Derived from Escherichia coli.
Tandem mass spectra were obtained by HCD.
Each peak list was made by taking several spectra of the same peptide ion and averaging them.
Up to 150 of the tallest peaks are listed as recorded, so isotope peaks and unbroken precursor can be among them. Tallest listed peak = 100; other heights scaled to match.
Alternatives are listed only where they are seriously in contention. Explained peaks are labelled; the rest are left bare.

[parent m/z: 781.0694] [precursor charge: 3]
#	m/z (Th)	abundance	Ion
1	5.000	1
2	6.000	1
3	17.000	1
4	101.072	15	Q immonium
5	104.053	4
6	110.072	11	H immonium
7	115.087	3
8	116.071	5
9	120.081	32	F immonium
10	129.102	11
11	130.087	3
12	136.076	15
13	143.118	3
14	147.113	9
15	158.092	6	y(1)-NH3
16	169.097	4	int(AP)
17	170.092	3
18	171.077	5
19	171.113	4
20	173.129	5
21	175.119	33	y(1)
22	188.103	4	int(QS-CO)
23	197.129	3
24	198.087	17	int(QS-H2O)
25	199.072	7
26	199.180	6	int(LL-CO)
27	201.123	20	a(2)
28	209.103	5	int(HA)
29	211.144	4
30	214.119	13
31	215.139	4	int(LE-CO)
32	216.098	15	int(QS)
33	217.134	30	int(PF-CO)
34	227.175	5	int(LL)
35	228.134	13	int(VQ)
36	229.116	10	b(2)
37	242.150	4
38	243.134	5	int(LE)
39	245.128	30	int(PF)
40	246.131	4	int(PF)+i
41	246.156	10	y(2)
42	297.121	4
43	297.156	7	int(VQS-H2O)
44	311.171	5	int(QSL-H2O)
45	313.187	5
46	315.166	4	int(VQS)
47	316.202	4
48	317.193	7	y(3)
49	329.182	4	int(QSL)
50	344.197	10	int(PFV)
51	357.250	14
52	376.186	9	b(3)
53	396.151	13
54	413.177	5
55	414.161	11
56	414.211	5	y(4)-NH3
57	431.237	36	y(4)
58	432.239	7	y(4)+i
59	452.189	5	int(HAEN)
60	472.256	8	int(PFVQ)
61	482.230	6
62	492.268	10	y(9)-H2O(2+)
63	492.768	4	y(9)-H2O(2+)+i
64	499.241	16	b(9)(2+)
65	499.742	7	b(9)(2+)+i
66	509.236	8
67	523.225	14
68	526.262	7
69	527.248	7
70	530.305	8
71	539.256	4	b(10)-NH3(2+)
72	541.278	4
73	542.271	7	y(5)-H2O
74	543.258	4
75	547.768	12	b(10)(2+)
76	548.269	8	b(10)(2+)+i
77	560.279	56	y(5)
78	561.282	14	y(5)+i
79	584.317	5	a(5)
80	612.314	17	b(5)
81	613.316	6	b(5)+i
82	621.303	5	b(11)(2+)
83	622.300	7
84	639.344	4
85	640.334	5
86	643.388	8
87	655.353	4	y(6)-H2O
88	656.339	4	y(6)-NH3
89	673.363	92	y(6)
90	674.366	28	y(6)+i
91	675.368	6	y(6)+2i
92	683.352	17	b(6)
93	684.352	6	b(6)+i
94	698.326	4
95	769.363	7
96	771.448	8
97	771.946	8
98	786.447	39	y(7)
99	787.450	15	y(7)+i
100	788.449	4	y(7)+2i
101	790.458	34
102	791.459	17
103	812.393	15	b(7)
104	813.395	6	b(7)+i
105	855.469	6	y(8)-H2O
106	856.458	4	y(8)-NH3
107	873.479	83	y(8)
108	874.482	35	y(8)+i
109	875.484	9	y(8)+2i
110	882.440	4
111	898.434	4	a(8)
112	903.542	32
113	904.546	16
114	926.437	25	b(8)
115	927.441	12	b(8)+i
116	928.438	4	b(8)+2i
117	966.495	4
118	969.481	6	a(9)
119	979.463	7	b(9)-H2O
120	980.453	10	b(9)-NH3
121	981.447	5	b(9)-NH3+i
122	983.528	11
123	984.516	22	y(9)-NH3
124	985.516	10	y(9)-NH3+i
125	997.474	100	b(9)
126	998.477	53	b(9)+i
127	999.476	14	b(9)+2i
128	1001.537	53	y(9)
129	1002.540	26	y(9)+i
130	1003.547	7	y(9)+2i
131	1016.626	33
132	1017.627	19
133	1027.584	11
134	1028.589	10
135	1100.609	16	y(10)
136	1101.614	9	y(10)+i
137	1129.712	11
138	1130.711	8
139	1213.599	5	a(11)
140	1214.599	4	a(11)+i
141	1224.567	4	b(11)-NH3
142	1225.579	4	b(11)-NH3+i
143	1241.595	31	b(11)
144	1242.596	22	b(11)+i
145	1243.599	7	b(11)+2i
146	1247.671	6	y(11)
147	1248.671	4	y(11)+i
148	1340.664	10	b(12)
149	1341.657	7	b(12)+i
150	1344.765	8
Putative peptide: DLFVHAENAPFVQSLLENAAR - almost certain
Chemical formula: C105H161N29O32; Calculated mass: 2340.1862 Da; Intensity explained: 74%; Bonds covered: 18 of 20; Source protein: D-allose kinase (alsK, P32718); Protein's organism: Escherichia coli; Residues whose order the peaks leave open: D1-L2, V4-H5